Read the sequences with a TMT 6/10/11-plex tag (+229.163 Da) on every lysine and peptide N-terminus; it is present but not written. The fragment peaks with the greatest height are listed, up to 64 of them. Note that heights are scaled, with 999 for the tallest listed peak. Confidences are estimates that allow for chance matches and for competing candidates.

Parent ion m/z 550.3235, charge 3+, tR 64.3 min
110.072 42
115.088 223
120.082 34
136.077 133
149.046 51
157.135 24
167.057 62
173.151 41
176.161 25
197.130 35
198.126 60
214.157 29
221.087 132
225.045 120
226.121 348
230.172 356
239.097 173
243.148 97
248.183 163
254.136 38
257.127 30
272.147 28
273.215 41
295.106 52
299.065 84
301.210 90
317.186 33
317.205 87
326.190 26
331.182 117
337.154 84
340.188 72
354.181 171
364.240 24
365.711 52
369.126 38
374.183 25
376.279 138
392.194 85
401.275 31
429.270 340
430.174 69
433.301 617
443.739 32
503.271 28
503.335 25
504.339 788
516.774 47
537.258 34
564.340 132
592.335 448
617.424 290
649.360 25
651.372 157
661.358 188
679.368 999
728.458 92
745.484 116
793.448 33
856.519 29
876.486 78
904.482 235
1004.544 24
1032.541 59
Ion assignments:
136.077	imm Y
198.126	int PQ-CO
226.121	int PQ
230.172	whole tag
257.127	int QQ
273.215	a(1)
301.210	b(1)
354.181	int PQQ
376.279	y(1)
401.275	a(2)
429.270	b(2)
433.301	y(2)
504.339	y(3)
564.340	a(3)
592.335	b(3)
617.424	y(4)
651.372	a(4)
661.358	b(4)-H2O
679.368	b(4)
728.458	y(5)-NH3
745.484	y(5)
856.519	y(6)-NH3
876.486	a(6)
904.482	b(6)
1004.544	a(7)
1032.541	b(7)
Best hit: AQYSPQQLAGK (confident, 99%)
Mods: only the fixed ones
Elemental formula: C68[13C]8H123N17[15N]2O21
Share of listed intensity explained: 71%
Bonds covered: 9 of 10
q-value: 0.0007
Observed mass: 1647.949 Da

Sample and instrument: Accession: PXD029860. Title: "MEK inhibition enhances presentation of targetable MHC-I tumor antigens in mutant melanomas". Organism: Homo sapiens. Sample conditions: strain: SK-MEL-28; material: melanoma cells. enzyme=trypsin. Fragment spectra were generated by HCD and measured on Orbitrap Exploris 480.